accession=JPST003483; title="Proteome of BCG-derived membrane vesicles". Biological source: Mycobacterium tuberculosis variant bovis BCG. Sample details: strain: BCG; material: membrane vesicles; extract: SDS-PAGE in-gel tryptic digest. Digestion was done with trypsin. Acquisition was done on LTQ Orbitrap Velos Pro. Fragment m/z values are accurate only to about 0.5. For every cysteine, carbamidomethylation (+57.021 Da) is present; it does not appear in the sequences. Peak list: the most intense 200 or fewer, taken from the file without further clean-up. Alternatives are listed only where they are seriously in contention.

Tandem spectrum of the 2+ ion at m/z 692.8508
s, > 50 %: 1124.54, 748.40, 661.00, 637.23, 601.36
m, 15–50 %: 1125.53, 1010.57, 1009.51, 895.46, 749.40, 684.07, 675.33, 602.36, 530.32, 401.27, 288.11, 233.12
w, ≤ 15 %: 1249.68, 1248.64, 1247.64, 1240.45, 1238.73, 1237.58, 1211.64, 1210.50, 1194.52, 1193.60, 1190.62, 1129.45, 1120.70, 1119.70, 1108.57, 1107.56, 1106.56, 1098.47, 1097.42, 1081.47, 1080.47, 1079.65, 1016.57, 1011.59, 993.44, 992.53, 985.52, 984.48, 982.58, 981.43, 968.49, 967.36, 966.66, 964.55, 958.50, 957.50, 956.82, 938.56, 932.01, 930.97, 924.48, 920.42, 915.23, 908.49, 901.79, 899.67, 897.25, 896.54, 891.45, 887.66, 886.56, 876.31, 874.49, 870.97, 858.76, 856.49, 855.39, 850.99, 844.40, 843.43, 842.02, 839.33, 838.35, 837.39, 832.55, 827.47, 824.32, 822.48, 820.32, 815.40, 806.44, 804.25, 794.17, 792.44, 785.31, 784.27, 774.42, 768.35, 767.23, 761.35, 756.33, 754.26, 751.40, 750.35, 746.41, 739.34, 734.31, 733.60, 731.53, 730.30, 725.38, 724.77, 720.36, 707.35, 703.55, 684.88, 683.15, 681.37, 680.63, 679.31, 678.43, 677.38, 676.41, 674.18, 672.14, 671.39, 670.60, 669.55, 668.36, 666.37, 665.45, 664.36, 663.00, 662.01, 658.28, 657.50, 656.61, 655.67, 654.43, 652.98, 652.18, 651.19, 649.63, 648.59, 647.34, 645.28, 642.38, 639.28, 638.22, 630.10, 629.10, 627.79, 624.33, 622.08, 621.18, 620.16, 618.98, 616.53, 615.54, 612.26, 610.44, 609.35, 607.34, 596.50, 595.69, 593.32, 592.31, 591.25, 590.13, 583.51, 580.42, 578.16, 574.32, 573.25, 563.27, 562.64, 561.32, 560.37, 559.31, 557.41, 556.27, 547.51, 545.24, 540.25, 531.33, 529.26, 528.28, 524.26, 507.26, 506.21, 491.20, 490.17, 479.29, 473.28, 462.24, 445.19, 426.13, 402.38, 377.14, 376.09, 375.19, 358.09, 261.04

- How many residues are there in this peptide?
  Peptide length = 11 residues.

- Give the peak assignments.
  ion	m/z
y2 +LR	288.11
y3 +I	401.27
y4 +E	530.32
y5 +A	601.36
y6 +F	748.40
y7 +F	895.46
y8 +N	1009.51
y9 +D	1124.54
y10 +I	1237.58
b2 +M[Oxidation]I	261.04
b3 +D	376.09
b4 +N	490.17
b5 +F	637.23
b6 +F	784.27
b7 +A	855.39
b8 +E	984.48
b9 +I	1097.42
b10 +L	1210.50
y8-NH3	992.53
y9-H2O	1106.56
y9-NH3	1107.56
b3-H2O	358.09
b5-NH3	620.16
b6-NH3	767.23
b7-NH3	838.35
b8-NH3	967.36
b9-NH3	1080.47
a2	233.12
parent-H2O++	684.07
b3 iso1	377.14
y3 iso1	402.38
b4 iso1	491.20
y4 iso1	531.33
y5 iso1	602.36
b5-NH3 iso1	621.18
b5 iso1	638.22
y6 iso1	749.40
b6-NH3 iso1	768.35
b6 iso1	785.31
b7-NH3 iso1	839.33
b7 iso1	856.49
y7 iso1	896.54
b8-NH3 iso1	968.49
b8 iso1	985.52
y8 iso1	1010.57
b9-NH3 iso1	1081.47
b9 iso1	1098.47
y9-NH3 iso1	1108.57
y9 iso1	1125.53
b10 iso1	1211.64

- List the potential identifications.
  M[Oxidation]IDNFFAEILR (confident, 99%)